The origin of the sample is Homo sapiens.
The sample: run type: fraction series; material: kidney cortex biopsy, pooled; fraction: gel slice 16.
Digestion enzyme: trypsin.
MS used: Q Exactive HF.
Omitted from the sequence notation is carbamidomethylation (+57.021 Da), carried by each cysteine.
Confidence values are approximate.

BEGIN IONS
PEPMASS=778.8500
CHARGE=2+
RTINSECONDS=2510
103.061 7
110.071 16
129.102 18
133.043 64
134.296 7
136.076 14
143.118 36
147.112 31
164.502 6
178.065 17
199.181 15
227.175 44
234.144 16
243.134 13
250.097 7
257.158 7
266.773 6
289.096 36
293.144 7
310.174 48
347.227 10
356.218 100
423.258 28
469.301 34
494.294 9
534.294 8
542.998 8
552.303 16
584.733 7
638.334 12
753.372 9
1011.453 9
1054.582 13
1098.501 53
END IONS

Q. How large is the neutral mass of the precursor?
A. Subtract 1.00728 from the m/z and multiply the result by 2: 1555.685 Da.

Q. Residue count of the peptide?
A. Residues: 14.

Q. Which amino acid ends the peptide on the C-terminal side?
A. K = lysine.

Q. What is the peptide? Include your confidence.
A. GICQSEEN[Deamidated]GSFLSK (0.95)

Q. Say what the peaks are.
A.
129.102  y1-H2O
133.043  C(cam) immonium
143.118  a2
147.112  y1
234.144  y2
347.227  y3
494.294  y4
638.334  y6
753.372  y7
1011.453  y9
1098.501  y10